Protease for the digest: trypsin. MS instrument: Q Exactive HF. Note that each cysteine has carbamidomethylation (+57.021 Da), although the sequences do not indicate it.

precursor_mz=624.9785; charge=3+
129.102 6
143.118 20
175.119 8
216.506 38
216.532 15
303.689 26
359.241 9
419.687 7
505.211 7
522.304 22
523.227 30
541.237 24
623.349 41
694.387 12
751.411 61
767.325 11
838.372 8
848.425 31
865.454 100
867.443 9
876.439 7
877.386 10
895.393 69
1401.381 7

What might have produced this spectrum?
SAHGSTPEAGINGATYLAR (high, 99%)

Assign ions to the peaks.
y1 = 175.119 | y3 = 359.241 | y4 = 522.304 | y5 = 623.349 | y6 = 694.387 | y7 = 751.411 | y8 = 865.454 | b6 = 541.237 | b8 = 767.325 | b9 = 838.372 | b9^2 = 419.687 | b10 = 895.393 | y8-NH3 = 848.425 | b6-H2O = 523.227 | b10-H2O = 877.386

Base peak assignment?
It is y8 at m/z 865.454: the last 8 residues (NGATYLAR), charge 1+.

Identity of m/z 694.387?
m/z 694.387 corresponds to y6, i.e. the last 6 residues (ATYLAR), charge 1+.

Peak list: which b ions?
b6, b8, b9 and b10.